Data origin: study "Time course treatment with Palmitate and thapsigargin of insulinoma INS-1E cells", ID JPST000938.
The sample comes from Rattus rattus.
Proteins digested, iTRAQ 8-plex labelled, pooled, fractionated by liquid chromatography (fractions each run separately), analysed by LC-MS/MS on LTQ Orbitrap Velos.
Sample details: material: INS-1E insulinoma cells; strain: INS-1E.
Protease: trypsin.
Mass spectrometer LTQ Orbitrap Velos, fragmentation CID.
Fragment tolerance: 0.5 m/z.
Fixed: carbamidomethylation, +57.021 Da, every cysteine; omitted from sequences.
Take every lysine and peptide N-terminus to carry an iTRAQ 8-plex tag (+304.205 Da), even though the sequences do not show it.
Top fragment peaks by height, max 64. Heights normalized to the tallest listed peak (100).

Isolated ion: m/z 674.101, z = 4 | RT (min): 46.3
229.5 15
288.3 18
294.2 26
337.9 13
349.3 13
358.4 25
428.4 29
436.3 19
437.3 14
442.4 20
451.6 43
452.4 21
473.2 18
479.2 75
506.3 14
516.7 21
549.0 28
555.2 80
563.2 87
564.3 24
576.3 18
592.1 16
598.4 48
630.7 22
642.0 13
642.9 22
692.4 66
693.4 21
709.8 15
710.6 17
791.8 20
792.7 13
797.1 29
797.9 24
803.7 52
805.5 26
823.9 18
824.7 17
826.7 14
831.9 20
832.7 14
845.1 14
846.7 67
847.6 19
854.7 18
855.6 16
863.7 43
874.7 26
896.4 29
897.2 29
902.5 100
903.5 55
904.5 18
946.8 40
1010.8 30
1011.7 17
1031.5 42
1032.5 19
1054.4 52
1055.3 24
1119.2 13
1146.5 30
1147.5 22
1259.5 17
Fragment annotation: {"902.5": "y(8)", "563.2": "y(5)", "555.2": "b(10)^3+", "846.7": "y(12)^2+", "692.4": "y(6)", "903.5": "y(8) M+1", "1054.4": "y(17)^2+", "598.4": "b(11)^3+", "1031.5": "y(9)", "946.8": "y(14)^2+", "1010.8": "y(16)^2+", "1146.5": "y(10)", "896.4": "b(11)^2+", "805.5": "y(7)", "294.2": "b(2)^2+", "564.3": "y(5) M+1", "630.7": "y(11)^2+ or b(12)^3+", "1147.5": "y(10) M+1", "693.4": "y(6) M+1", "516.7": "y(9)^2+ or b(9)^3+", "831.9": "b(10)^2+", "1032.5": "y(9) M+1", "1259.5": "y(11)", "506.3": "y(4)", "337.9": "b(3)^2+"}
Top candidate: H[Oxidation]ESGASIKIDEPLEGSEDR
Confidence: 75%
Competing matches: other - 25%